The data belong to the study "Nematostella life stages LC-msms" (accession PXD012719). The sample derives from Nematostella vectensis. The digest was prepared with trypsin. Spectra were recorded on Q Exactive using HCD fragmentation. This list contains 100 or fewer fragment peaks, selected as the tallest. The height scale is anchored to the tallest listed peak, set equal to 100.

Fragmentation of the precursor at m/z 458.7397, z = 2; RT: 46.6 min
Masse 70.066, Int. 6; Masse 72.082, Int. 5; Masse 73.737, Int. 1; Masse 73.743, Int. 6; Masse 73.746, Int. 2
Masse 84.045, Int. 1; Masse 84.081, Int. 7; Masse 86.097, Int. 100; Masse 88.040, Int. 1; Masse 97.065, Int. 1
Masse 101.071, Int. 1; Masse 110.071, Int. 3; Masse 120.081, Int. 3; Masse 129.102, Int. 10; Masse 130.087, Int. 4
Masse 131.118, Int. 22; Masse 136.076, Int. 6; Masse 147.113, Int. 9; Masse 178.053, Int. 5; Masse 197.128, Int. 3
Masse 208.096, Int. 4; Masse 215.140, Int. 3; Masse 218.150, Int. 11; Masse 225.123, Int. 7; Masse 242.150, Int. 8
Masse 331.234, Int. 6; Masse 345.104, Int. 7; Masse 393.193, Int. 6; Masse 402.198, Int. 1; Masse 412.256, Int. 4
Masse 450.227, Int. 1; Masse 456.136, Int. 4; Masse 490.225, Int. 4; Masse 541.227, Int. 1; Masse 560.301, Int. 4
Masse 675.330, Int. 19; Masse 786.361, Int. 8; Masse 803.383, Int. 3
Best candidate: LQDNDIAK - 99%
Mods: none; Calculated monoisotopic mass: 915.4662 Da; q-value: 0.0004; Protein: Eukaryotic translation initiation factor 5A (NEMVEDRAFT_v1g176002, A7T0N1); Taxon: Nematostella vectensis; Measured neutral mass: 915.465 Da
Explained peaks: 86.097: L/I immonium, 675.330: y(6), 218.150: y(2), 129.102: y(1)-H2O, 147.113: y(1), 786.361: y(7)-NH3, 242.150: b(2), 225.123: b(2)-NH3, 84.081: K-NH3 immonium, 345.104: internal DND, 393.193: y(7)-H2O^2, 331.234: y(3), 130.087: y(1)-NH3, 560.301: y(5), 803.383: y(7), 84.045: Q-NH3 immonium, 402.198: y(7)^2, 450.227: precursor-NH3^2, 88.040: D immonium, 101.071: Q immonium